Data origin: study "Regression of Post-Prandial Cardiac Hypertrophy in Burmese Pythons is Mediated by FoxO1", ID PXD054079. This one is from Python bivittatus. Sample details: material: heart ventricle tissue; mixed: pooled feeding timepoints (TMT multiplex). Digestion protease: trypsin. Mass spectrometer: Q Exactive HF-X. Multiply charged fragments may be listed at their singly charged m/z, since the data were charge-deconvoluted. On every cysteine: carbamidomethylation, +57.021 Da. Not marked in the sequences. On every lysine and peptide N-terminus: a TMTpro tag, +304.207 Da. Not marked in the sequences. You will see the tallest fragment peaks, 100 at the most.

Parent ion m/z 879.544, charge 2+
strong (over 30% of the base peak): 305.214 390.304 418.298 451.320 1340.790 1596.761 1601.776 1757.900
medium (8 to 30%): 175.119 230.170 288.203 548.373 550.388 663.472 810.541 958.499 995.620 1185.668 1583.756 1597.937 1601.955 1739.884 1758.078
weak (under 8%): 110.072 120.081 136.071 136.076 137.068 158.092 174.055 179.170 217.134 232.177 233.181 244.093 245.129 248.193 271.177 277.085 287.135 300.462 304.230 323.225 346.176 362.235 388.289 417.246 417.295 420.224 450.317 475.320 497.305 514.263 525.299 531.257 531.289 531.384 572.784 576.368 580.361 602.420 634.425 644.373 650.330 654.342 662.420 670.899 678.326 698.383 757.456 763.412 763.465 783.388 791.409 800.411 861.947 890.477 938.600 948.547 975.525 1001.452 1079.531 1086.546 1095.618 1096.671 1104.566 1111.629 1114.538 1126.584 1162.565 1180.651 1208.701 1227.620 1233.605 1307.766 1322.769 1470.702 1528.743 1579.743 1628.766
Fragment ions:
| m/z | ion |
|---|---|
| 451.320 | y1 |
| 550.388 | y2 |
| 663.472 | y3 |
| 810.541 | y4 |
| 938.600 | y5 |
| 995.620 | y6 |
| 1096.671 | y7 |
| 1340.790 | y9 |
| 670.899 | y9++ |
| 418.298 | b1 |
| 662.420 | b3 |
| 763.465 | b4 |
| 948.547 | b6 |
| 1095.618 | b7 |
| 1208.701 | b8 |
| 1307.766 | b9 |
| 1322.769 | y9-H2O |
| 390.304 | a1 |
| 634.425 | a3 |
| 1758.078 | precursor |
| 287.135 | int TGQ |
| 346.176 | int PFT |
| 531.257 | int PFTGQ |
| 678.326 | int PFTGQF |
| 120.081 | immonium F |
| 305.214 | intact tag |
Plausible peptides:
  IPFTGQFLVK | 0.99
Mods: only the fixed ones
Monoisotopic mass: 1757.0737 Da
Bond coverage: 8 of 9
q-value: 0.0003
Order not fixed by the main ion series: P2-F3